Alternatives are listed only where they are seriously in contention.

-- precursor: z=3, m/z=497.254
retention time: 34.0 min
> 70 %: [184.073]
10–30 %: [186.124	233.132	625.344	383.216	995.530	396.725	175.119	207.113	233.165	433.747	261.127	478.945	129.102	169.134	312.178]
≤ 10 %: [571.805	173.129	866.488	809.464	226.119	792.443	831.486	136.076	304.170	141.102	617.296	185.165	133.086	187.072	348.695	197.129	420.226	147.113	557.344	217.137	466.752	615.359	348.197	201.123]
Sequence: M(+15.99)LSFQ(+0.98)GLAELAHR
Certainty: very strong
Also possible: nothing close
Chemical formula: C65H104N18O20S | Matched intensity: 41% | Bonds covered: 10 of 12 | Source protein: UDP-N-acetylglucosamine--peptide N-acetylglucosaminyltransferase 110 kDa subunit (OGT, O15294) | Position in protein: 18-30 | Taxon: Homo sapiens
Labelled peaks:
175.12,y1
312.18,y2
383.22,y3
625.34,y5
348.70,y6(2+)
809.46,y7
866.49,y8
433.75,y8(2+)
995.53,y9
571.81,y10(2+)
261.13,b2
304.17,y5-H2O(2+)
792.44,y7-NH3
396.73,y7-NH3(2+)
197.13,b2-CH4SO
617.30,b6-CH4SO
233.13,a2

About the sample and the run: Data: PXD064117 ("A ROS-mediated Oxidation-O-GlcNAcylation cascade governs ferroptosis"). Source species: Homo sapiens. Experimental condition: material: gel band of OGT protein; extract: SDS-PAGE in-gel trypsin digest. Protease used: trypsin. The spectra come from Orbitrap Fusion Lumos, and fragmentation was by HCD.